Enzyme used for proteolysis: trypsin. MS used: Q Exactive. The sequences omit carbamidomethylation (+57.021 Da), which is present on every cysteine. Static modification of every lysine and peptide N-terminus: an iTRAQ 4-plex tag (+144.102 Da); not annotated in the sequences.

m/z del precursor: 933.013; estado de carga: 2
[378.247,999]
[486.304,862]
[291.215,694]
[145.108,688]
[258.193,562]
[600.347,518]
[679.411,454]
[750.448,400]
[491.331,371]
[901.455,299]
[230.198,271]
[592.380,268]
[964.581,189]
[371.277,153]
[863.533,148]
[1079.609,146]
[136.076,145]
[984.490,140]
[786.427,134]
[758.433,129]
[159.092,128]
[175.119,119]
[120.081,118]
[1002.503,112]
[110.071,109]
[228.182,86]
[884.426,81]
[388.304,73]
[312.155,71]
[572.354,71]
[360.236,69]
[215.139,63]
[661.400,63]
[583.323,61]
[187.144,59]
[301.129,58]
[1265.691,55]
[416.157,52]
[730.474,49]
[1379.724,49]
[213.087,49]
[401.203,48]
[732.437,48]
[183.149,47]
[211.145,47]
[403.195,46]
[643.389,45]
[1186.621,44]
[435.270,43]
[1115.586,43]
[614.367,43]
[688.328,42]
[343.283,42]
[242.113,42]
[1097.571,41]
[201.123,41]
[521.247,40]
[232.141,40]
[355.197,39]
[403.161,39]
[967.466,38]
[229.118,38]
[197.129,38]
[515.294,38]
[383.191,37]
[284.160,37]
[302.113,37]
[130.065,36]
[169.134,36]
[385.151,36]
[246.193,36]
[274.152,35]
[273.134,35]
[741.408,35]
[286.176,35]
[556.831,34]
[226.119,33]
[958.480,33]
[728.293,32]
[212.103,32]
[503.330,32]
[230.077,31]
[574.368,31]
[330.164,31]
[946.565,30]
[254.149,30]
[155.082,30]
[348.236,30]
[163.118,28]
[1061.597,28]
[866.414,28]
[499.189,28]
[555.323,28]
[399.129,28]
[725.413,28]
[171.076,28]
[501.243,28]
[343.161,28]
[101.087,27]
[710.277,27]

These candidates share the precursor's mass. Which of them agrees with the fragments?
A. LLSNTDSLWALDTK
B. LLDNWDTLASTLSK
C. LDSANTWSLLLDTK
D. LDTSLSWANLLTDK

LLDNWDTLASTLSK, listed as B.

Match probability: 99%
Annotation:
cleaved tag: 145.11
imm(W): 159.09
int TL-CO: 187.14
int TL-H2O: 197.13
int LS: 201.12
int TL: 215.14
int LD: 229.12
int DN: 230.08
a1: 230.20
b1: 258.19
int NW-CO: 273.13
int TLA: 286.18
y1: 291.22
int NW: 301.13
int WD: 302.11
int DTL-H2O: 312.16
int DTL: 330.16
int LDN: 343.16
a2: 343.28
y2-H2O: 360.24
b2: 371.28
y2: 378.25
int WDT-H2O: 385.15
int DTLA: 401.20
int WDT: 403.16
int DNW: 416.16
b3: 486.30
y3: 491.33
a4: 572.35
y4-H2O: 574.37
b4-NH3: 583.32
y4: 592.38
b4: 600.35
y5-H2O: 661.40
y5: 679.41
y6-H2O: 732.44
y6: 750.45
a5: 758.43
b5: 786.43
y7: 863.53
b6-NH3: 884.43
b6: 901.46
y8-H2O: 946.57
y8: 964.58
b7-H2O: 984.49
b7: 1002.50
y9-H2O: 1061.60
y9: 1079.61
b8-H2O: 1097.57
b8: 1115.59
b9: 1186.62
y10: 1265.69
y11: 1379.72